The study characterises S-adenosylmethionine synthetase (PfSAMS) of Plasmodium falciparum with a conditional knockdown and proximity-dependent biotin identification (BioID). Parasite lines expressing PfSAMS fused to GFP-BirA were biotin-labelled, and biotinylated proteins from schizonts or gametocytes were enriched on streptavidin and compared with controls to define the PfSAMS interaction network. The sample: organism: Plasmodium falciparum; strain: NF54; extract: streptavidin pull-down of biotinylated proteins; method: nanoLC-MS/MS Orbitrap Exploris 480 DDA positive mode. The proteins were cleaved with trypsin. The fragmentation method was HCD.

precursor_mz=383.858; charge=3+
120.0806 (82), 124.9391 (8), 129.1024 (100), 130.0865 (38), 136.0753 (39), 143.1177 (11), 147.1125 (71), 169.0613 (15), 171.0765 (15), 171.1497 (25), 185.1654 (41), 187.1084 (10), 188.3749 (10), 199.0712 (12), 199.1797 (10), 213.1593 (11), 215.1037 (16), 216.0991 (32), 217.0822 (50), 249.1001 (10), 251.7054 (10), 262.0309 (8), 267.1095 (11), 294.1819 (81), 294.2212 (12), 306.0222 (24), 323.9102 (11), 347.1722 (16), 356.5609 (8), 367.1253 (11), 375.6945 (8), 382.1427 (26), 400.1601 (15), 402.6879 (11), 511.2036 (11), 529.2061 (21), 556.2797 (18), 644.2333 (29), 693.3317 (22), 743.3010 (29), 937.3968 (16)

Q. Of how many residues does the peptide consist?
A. The peptide is 9 residues long.

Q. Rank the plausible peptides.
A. IVDEHFDFK (prob. 99%)

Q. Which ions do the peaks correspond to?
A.
147.1125,y1
294.1819,y2
556.2797,y4
693.3317,y5
347.1722,y5^2
937.3968,y7
213.1593,b2
129.1024,y1-H2O
130.0865,y1-NH3
402.6879,y6-H2O^2
185.1654,a2
187.1084,int VD-CO
215.1037,int VD
249.1001,int EH-H2O
267.1095,int EH
400.1601,int HFD
529.2061,int DEHF
120.0806,F immonium

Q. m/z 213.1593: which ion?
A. mz=213.1593; ion=b2; description=the first 2 residues (IV), charge 1+

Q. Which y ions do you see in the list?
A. y1, y2, y4, y5 and y7.